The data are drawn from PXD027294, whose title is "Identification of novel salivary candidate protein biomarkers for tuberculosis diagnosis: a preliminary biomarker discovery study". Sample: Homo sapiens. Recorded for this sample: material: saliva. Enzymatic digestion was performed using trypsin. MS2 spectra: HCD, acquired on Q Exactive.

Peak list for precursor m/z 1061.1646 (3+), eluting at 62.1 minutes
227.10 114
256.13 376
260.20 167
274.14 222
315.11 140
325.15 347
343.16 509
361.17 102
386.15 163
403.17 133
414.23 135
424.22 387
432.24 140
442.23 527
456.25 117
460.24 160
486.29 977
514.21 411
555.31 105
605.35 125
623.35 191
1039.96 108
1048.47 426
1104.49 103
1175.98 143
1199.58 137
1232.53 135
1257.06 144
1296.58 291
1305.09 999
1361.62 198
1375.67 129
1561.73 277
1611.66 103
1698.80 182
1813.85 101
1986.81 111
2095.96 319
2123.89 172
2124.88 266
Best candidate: SVSSVLPGC[Carbamidomethyl]AQPWNHGETFTC[Carbamidomethyl]TAAHPELK [0.90]
Mods: carbamidomethylation on C9 and carbamidomethylation on C21 | Monoisotopic mass: 3180.4757 Da | Error: -1.2 ppm | Matched intensity: 69% | Cleavages seen: 11 of 28 | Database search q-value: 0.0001 | Precursor neutral mass: 3180.472 Da | Termini: one end was not made by the enzyme
Interpreted peaks: y2 260.20 | y4 486.29 | y5 623.35 | y12 1375.67 | y14 1561.73 | y15 1698.80 | y18 2095.96 | y23^2 1305.09 | y24^2 1361.62 | b3 274.14 | b4 361.17 | b5 460.24 | y18-NH3^2 1039.96 | y23-NH3^2 1296.58 | b3-H2O 256.13 | b4-H2O 343.16 | b5-H2O 442.23 | b6-H2O 555.31 | a5 432.24 | int. PE 227.10 | int. PGC[Carbamidomethyl] 315.11 | int. PGC[Carbamidomethyl]A 386.15 | int. PGC[Carbamidomethyl]AQ 514.21